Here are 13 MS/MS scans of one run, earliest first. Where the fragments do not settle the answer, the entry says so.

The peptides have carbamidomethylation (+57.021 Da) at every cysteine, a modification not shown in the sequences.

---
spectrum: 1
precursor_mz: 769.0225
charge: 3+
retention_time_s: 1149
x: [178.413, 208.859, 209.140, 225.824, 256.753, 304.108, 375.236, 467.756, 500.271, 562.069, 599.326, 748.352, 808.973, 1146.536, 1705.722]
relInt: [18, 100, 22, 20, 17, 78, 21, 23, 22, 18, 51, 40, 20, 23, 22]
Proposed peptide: KYEDICPSTHNM[Oxidation]NVPNVNR selected as M+1 (possible, 55%)
Observed mass: 2304.046 Da (M+1 peak)
Fragment matches:
599.326  y5
748.352  y13++
1705.722  b14

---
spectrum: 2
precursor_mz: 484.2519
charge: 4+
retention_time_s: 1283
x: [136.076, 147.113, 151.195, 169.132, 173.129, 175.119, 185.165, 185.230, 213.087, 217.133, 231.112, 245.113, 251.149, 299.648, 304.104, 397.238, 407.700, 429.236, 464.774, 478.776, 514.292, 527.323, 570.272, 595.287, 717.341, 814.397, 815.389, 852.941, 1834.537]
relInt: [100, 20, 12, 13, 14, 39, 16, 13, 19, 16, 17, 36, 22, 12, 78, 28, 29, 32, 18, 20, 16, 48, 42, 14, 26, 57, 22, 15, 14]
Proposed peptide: KRPSVAAM[Oxidation]VYPFSGNHR selected as M+1 (probable, 90%)
Cleavages seen: 6 of 16 | Observed mass: 1932.978 Da (M+1 peak)
Fragment matches:
175.119  y1
570.272  y5
717.341  y6
814.397  y7
407.700  y7++
429.236  b8++
478.776  b9++
136.076  imm(Y)

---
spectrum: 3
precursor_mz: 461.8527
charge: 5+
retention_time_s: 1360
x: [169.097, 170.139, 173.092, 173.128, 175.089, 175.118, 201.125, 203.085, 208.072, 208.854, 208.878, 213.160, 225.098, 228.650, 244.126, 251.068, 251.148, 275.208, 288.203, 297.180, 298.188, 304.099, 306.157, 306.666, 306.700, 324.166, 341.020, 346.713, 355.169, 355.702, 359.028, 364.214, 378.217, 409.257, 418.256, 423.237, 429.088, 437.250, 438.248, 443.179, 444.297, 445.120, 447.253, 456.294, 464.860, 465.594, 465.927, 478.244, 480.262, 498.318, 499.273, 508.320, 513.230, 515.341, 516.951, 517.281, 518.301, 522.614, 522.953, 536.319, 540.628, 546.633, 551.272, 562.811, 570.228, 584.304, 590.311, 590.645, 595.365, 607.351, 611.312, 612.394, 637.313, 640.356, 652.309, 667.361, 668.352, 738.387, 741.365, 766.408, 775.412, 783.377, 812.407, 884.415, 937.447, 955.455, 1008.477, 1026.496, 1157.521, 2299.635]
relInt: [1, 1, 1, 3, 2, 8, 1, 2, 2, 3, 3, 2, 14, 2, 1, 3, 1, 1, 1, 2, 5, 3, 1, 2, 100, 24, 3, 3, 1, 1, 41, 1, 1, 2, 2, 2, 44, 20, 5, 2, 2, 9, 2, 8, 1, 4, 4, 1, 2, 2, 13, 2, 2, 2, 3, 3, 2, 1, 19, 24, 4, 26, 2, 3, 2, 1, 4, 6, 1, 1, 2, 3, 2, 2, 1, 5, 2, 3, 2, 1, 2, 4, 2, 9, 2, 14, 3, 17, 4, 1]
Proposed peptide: SHVIVMAATNRPNSVDPALRR selected as M+1 (probable, 95%); or SHVIVMAATN[Deamidated]RPNSVDPALRR (unlikely, 5%)
Cleavages seen: 13 of 20 | Observed mass: 2304.227 Da (M+1 peak)
Fragment matches (first sequence):
175.118  y1
515.341  y4
612.394  y5
306.700  y5++
364.214  y6++
562.811  y10++
465.594  y12+++
499.273  y13+++
522.953  y14+++
546.633  y15+++
590.311  y16+++
225.098  b2
324.166  b3
437.250  b4
536.319  b5
667.361  b6
498.318  y4-NH3
595.365  y5-NH3
298.188  y5-NH3++
355.702  y6-NH3++
775.412  y14-NH3++
306.157  b3-H2O
409.257  a4
508.320  a5
169.097  internal PA
173.092  internal AT
175.089  internal MA-CO
203.085  internal MA
213.160  internal VI
513.230  internal PNSVD
465.927  y12+++ isotope
590.645  y16+++ isotope

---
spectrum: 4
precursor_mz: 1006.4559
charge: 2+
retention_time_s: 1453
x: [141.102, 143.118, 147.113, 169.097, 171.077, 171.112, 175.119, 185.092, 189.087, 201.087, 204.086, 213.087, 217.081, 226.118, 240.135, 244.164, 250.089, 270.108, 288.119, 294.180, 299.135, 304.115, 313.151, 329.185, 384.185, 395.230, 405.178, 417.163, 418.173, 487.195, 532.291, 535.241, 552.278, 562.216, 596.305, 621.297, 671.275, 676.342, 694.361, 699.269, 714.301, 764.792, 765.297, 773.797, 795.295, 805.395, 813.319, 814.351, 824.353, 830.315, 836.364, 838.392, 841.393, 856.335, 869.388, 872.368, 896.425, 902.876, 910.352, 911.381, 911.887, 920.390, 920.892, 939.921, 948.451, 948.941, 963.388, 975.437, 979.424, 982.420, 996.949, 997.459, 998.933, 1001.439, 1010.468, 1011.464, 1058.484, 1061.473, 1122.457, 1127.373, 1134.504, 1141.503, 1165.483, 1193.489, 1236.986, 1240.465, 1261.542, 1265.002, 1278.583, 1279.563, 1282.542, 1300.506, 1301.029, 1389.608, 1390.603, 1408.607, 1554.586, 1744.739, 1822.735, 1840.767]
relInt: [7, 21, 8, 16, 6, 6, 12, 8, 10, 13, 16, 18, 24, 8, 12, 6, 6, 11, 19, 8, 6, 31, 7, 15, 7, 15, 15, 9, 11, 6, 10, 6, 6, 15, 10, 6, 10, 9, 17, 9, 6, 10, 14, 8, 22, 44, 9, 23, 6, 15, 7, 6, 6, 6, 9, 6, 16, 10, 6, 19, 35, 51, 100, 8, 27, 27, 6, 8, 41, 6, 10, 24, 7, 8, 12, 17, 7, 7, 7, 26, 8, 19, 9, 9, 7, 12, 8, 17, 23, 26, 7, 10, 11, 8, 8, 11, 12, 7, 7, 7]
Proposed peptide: GIPDGYQ[Deamidated]HMNGYGSHTFK selected as M+2 (likely, 65%); or GIPDGYQHMN[Deamidated]GYGSHTFK selected as M+2 (unlikely, 15%); or GIPDGYQHMNGYGSHTFK selected as M+3 (unlikely, 5%)
Observed mass: 2010.897 Da (M+2 peak)
Fragment matches (first sequence):
147.113  y1
294.180  y2
395.230  y3
532.291  y4
676.342  y6
896.425  y8
1010.468  y9
1141.503  y10
1278.583  y11
814.351  y14++
920.390  y16++
171.112  b2
869.388  b8
1261.542  y11-NH3
1389.608  y12-H2O
1390.603  y12-NH3
1822.735  y16-NH3
911.381  y16-H2O++
911.887  y16-NH3++
714.301  b7-H2O
982.420  b9-H2O
143.118  a2
270.108  internal PDG
487.195  internal GYQ[Deamidated]H
562.216  internal PDGYQ[Deamidated]
699.269  internal PDGYQ[Deamidated]H
920.892  y16++ isotope
1011.464  y9 isotope

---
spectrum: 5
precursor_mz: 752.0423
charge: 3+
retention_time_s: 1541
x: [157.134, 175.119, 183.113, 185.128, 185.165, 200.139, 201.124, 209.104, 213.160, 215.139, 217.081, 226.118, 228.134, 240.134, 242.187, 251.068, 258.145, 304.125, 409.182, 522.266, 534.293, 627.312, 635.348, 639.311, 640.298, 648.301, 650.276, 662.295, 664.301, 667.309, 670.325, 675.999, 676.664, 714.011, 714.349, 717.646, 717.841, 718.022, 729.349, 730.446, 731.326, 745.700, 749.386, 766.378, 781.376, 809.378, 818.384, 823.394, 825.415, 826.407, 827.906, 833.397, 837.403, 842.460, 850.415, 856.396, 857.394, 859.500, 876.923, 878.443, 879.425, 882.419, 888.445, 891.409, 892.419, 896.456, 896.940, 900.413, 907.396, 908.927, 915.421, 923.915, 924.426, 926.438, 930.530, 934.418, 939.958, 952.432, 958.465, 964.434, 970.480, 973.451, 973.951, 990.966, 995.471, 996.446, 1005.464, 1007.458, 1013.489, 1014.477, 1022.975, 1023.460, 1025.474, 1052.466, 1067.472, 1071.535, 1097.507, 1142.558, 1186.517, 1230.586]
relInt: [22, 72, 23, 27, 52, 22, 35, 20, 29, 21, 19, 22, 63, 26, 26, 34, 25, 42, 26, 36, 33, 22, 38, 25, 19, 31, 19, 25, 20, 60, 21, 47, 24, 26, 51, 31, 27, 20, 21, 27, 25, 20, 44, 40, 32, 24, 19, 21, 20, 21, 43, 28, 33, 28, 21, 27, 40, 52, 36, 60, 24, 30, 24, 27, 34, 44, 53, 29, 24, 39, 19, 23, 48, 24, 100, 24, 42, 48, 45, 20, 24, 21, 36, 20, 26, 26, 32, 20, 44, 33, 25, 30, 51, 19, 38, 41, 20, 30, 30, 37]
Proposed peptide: LNFSHGTHEYHAETIELVR selected as M+1 (confident, 99%)
Cleavages seen: 11 of 18 | Observed mass: 2253.105 Da (M+1 peak)
Fragment matches:
175.119  y1
730.446  y6
859.500  y7
930.530  y8
534.293  y9++
827.906  y14++
896.456  y15++
939.958  y16++
1013.489  y17++
675.999  y17+++
714.011  y18+++
228.134  b2
1023.460  b9
1186.517  b10
662.295  b11++
842.460  y7-NH3
1005.464  b9-H2O
200.139  a2
995.471  a9
745.700  precursor-H2O+++
714.349  y18+++ isotope

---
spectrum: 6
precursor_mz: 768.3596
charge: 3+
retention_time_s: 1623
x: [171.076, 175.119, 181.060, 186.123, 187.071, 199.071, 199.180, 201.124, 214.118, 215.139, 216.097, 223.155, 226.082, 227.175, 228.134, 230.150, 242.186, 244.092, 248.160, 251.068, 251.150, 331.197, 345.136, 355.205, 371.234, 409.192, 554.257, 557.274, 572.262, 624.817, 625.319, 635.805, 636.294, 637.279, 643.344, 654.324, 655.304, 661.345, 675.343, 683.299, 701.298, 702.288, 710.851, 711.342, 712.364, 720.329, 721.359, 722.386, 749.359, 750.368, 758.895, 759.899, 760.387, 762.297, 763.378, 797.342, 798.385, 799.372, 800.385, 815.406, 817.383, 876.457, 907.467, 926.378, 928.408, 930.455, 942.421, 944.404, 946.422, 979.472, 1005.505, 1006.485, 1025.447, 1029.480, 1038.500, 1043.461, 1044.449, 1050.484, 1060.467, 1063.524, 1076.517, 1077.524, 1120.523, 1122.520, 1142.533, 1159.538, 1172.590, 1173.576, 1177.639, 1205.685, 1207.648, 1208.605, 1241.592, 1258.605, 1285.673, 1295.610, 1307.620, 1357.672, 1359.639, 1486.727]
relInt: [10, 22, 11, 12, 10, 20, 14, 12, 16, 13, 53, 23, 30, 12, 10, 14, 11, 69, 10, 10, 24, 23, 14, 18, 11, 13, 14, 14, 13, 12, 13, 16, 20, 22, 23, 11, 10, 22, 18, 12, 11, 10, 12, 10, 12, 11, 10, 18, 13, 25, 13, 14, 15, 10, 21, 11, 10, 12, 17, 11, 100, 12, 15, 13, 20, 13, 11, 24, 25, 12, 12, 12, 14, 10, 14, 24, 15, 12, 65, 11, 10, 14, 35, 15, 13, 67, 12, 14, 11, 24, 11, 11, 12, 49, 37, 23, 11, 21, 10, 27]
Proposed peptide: NETGGGEGIEVVVNEPYSDHAK selected as M+2 (confident, 99%)
Cleavages seen: 12 of 21 | Observed mass: 2302.057 Da (M+2 peak)
Fragment matches:
355.205  y3
557.274  y5
720.329  y6
817.383  y7
409.192  y7++
946.422  y8
1060.467  y9
1159.538  y10
1258.605  y11
1357.672  y12
1486.727  y13
1029.480  y20++
244.092  b2
345.136  b3
944.404  b10
1043.461  b11
1142.533  b12
1241.592  b13
201.124  y2-NH3
799.372  y7-H2O
928.408  y8-H2O
226.082  b2-H2O
797.342  b9-H2O
926.378  b10-H2O
1025.447  b11-H2O
216.097  a2
186.123  internal VN-CO
187.071  internal GE
214.118  internal VN

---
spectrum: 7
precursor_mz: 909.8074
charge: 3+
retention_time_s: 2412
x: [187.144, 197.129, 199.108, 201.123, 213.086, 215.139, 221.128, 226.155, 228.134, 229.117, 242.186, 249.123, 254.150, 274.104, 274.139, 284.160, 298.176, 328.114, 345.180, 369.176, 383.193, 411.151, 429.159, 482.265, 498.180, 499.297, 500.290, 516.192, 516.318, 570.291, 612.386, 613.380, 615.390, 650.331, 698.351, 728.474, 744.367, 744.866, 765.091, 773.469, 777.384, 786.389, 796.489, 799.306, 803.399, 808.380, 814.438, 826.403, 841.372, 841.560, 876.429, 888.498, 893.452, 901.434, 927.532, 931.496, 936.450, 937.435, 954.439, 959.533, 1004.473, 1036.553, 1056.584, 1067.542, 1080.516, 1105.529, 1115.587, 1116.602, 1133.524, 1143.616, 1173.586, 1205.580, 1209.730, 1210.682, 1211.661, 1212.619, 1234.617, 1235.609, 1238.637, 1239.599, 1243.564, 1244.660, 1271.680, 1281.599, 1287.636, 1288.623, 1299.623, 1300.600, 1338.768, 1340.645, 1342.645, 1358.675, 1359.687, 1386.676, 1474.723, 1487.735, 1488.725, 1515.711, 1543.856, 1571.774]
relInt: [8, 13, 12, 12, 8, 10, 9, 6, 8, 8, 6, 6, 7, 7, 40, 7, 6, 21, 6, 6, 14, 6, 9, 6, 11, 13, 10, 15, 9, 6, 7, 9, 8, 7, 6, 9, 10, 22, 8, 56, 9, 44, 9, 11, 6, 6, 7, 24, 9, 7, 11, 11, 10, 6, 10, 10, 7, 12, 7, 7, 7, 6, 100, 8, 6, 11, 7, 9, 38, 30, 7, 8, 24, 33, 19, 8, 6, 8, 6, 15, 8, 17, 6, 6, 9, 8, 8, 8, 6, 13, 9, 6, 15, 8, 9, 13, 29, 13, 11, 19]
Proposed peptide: ITFRGEGDQEPGVEPGDVILVLQQK selected as M+3 (probable, 90%)
Cleavages seen: 10 of 24 | Observed mass: 2726.400 Da (M+3 peak)
Fragment matches:
516.318  y4
615.390  y5
728.474  y6
841.560  y7
1209.730  y11
1338.768  y12
215.139  b2
876.429  b8
1004.473  b9
1133.524  b10
1386.676  b13
1515.711  b14
499.297  y4-NH3
1173.586  y22-NH3++
197.129  b2-H2O
500.290  b4-H2O
744.367  b7-NH3
826.403  b16-H2O++
187.144  a2
1105.529  a10
1358.675  a13
1359.687  a13 isotope

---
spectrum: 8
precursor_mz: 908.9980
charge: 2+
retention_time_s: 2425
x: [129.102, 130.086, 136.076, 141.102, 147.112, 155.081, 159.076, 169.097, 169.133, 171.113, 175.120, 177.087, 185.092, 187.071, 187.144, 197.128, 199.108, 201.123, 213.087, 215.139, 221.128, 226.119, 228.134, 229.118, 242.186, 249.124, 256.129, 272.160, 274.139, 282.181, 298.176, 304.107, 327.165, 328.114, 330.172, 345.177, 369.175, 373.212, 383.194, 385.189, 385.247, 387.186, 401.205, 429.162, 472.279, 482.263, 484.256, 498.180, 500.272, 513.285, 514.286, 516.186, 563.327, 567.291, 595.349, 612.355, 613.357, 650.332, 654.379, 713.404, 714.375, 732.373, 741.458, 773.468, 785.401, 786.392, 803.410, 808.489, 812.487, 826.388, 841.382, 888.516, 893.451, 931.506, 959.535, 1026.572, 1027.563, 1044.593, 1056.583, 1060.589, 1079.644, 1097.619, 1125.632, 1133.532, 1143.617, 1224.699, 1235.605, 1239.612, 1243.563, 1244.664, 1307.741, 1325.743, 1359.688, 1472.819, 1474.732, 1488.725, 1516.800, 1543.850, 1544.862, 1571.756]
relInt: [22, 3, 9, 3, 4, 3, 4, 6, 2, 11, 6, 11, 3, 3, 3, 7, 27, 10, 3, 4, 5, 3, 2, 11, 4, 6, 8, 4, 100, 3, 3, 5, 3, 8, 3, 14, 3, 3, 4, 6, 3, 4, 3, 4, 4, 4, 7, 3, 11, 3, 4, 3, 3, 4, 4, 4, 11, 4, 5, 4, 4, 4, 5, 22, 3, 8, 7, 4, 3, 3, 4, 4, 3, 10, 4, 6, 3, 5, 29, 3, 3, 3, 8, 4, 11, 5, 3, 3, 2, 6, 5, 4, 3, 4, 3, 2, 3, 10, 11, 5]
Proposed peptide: VETGILKPGMVVTFAPTG (confident, 99%)
Cleavages seen: 13 of 17 | Observed mass: 1815.981 Da
Fragment matches:
177.087  y2
274.139  y3
345.177  y4
229.118  b2
330.172  b3
387.186  b4
500.272  b5
613.357  b6
741.458  b7
1026.572  b10
1125.632  b11
563.327  b11++
1224.699  b12
1325.743  b13
1472.819  b14
1543.850  b15
159.076  y2-H2O
256.129  y3-H2O
327.165  y4-H2O
369.175  b4-H2O
482.263  b5-H2O
595.349  b6-H2O
1307.741  b13-H2O
654.379  b13-H2O++
201.123  a2
472.279  a5
272.160  internal TGI
385.189  internal PGMV
385.247  internal TGIL
401.205  internal ETGI
484.256  internal PGMVV
1544.862  b15 isotope

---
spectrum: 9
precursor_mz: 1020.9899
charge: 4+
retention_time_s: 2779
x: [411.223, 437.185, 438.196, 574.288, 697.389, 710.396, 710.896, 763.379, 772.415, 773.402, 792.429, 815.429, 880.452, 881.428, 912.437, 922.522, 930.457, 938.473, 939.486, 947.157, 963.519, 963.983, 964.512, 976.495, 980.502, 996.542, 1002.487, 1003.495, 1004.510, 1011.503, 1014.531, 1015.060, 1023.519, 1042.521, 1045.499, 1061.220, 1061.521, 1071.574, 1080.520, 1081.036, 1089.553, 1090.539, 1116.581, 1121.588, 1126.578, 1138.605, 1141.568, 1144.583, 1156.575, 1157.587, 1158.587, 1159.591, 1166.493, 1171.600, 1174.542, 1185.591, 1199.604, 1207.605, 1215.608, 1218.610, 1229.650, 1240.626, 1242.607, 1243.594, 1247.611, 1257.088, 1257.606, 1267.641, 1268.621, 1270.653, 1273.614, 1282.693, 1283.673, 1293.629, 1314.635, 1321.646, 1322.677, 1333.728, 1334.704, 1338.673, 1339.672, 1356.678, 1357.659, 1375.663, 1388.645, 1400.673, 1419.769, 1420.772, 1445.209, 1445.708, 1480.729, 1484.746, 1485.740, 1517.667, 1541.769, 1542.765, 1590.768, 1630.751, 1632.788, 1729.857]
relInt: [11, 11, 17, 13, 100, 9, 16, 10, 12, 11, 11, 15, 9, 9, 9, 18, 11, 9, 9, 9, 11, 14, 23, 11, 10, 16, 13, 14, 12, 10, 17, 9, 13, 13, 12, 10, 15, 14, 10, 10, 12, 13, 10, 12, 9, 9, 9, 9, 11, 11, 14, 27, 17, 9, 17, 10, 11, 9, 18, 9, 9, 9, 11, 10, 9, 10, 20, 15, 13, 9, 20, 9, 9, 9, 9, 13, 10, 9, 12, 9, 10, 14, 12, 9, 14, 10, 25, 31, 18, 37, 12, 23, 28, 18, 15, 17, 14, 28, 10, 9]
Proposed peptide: YLCSGGFIGYAPVFHQVVTDHVIEDVEDDQLYYTK selected as M+3 (probable, 90%)
Cleavages seen: 15 of 34 | Observed mass: 4079.930 Da (M+3 peak)
Fragment matches:
411.223  y3
574.288  y4
815.429  y6
930.457  y7
1045.499  y8
1174.542  y9
1273.614  y10
1388.645  y11
1517.667  y12
1630.751  y13
1445.209  y24++
1480.729  y25++
1590.768  y27++
1185.591  y31+++
437.185  b3
912.437  y7-H2O
1215.608  b22-H2O++
1445.708  y24++ isotope

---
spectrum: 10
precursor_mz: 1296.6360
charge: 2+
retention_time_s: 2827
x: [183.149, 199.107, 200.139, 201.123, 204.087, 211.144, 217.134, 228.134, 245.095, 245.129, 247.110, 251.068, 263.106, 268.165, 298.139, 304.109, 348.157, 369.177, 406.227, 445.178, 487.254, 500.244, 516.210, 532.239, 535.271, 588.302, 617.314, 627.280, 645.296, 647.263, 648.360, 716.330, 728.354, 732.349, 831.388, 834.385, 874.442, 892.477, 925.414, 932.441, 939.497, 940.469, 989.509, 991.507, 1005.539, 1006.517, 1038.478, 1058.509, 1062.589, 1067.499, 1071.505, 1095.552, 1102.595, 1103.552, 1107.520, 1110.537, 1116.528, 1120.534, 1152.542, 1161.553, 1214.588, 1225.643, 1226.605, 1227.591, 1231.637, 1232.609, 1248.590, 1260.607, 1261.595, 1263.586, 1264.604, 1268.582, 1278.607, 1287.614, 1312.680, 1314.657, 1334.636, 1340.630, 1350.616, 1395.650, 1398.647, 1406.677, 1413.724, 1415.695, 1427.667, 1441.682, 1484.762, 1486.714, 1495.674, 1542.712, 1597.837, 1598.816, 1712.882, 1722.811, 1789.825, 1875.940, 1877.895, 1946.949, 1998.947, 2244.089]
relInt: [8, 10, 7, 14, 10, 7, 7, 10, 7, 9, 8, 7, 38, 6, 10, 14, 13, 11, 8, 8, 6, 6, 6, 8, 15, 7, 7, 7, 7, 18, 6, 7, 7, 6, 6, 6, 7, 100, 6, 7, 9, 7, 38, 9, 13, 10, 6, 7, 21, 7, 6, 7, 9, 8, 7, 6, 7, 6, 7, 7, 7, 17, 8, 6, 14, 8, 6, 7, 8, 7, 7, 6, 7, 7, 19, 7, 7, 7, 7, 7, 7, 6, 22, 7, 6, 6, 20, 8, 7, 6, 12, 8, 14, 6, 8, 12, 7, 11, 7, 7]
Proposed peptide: TVM[Oxidation]PAEAYDLATSYGIPFIETSAK selected as M+1 (confident, 99%)
Cleavages seen: 15 of 23 | Observed mass: 2591.257 Da (M+1 peak)
Fragment matches:
406.227  y4
535.271  y5
648.360  y6
892.477  y8
1062.589  y10
1225.643  y11
1312.680  y12
1413.724  y13
1484.762  y14
1597.837  y15
1712.882  y16
1875.940  y17
1946.949  y18
2244.089  y21
201.123  b2
348.157  b3
645.296  b6
716.330  b7
1107.520  b10
200.139  y2-H2O
627.280  b6-H2O
1261.595  b12-H2O
1287.614  precursor-NH3++
268.165  internal GIP
298.139  internal PAE
369.177  internal PAEA
445.178  internal M[Oxidation]PAE
487.254  internal PFIE
532.239  internal PAEAY
588.302  internal PFIET
647.263  internal PAEAYD

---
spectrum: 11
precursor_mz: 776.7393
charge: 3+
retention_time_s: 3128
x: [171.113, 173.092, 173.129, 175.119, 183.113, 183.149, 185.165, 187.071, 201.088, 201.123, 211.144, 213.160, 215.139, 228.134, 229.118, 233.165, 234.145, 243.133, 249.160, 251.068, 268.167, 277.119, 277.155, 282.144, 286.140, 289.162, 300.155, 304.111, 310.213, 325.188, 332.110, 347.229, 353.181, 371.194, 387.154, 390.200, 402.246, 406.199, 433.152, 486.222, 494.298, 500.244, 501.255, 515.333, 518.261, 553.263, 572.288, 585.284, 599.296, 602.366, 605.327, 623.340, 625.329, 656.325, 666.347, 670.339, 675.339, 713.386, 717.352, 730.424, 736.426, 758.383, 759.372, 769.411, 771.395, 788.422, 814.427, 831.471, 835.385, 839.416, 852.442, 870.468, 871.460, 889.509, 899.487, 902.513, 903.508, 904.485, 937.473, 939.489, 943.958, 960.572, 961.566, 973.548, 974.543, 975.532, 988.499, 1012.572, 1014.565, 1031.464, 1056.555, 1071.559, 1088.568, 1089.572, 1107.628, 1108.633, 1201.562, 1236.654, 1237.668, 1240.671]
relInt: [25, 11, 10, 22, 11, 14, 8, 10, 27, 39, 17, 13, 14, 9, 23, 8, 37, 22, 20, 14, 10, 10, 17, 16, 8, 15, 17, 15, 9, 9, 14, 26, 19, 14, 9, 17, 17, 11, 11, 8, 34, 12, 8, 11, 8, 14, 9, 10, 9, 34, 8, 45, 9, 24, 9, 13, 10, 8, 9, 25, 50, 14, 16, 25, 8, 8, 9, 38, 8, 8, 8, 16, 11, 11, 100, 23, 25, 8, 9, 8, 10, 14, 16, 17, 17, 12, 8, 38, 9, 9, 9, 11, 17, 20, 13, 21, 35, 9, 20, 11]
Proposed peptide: AVVGEEALTSEDLLYLEFLSK selected as M+2 (confident, 99%)
Cleavages seen: 14 of 20 | Observed mass: 2327.196 Da (M+2 peak)
Fragment matches:
234.145  y2
347.229  y3
494.298  y4
623.340  y5
736.426  y6
899.487  y7
1012.572  y8
1240.671  y10
871.460  y15++
171.113  b2
585.284  b6
656.325  b7
769.411  b8
870.468  b9
1201.562  b12
605.327  y5-H2O
1108.633  y9-NH3
852.442  b9-H2O
939.489  b10-H2O
286.140  internal VGE
332.110  internal SED
387.154  internal GEEA
390.200  internal LEF
406.199  internal YLE
553.263  internal YLEF

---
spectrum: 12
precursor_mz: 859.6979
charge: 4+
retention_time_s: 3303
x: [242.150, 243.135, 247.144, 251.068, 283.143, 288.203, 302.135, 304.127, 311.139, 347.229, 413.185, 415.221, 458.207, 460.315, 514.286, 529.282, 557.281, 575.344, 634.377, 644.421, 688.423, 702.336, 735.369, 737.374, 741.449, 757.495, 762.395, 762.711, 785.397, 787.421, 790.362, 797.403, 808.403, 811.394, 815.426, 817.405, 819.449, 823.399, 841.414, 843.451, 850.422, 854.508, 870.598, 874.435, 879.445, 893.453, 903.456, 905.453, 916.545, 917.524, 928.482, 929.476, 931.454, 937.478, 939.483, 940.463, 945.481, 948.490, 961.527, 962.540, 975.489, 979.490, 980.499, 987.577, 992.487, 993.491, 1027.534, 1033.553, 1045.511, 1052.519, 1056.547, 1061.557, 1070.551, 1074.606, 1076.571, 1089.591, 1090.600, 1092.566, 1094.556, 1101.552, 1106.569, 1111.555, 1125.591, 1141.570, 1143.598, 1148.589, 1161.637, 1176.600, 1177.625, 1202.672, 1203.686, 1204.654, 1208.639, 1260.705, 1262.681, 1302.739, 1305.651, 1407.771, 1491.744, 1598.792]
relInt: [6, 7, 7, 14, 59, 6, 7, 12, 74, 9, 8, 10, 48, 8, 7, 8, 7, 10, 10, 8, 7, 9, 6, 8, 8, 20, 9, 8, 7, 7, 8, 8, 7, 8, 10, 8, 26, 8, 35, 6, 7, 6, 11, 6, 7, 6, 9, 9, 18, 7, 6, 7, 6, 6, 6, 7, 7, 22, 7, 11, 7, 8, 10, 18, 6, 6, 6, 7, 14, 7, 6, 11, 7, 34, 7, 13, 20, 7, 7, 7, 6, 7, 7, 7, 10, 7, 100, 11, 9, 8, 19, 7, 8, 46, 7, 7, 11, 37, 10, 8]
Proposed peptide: LITGAITALLAM[Oxidation]EGDQNTISVEDLEGQFQAIR selected as M+2 (probable, 85%)
Cleavages seen: 7 of 31 | Observed mass: 3434.762 Da (M+2 peak)
Fragment matches:
288.203  y2
819.449  y7
948.490  y8
1176.600  y10
1305.651  y11
1491.744  y13
741.449  b8
737.374  y13-H2O++

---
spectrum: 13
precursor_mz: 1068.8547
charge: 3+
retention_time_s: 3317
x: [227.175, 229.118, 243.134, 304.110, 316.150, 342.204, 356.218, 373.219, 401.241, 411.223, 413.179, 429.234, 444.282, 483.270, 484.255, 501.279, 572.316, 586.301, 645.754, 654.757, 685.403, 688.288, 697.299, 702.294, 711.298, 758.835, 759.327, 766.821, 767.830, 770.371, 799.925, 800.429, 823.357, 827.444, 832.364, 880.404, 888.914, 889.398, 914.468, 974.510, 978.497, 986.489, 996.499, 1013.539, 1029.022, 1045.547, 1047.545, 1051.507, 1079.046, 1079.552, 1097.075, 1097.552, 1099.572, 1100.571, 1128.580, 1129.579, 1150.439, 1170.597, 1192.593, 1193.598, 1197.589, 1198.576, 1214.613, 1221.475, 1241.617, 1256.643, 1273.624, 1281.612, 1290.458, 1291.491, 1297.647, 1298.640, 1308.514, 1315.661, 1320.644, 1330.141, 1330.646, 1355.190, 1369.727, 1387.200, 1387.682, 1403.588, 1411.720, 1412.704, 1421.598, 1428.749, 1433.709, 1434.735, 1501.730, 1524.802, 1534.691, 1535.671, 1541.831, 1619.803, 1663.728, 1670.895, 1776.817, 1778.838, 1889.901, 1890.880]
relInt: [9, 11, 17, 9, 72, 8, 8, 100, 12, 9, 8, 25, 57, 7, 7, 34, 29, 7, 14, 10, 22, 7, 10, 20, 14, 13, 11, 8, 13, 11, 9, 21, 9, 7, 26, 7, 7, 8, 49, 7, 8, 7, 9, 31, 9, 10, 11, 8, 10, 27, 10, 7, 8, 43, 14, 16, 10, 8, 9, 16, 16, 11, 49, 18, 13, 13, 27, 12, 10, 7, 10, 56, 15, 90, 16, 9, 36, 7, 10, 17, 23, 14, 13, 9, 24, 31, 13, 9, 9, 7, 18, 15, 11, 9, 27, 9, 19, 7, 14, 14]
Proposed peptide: no peptide assigned
Observed mass: 3203.542 Da

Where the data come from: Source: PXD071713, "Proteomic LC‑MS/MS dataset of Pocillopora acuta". Source species: Pocillopora acuta. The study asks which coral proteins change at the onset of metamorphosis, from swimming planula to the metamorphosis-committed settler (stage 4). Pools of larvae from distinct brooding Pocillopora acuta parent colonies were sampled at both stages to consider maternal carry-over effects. Recorded for this sample: material: whole larvae (pool of 10); time: stage 4 settler. The protease used was trypsin. Instrument = Q Exactive HF; fragmentation = HCD.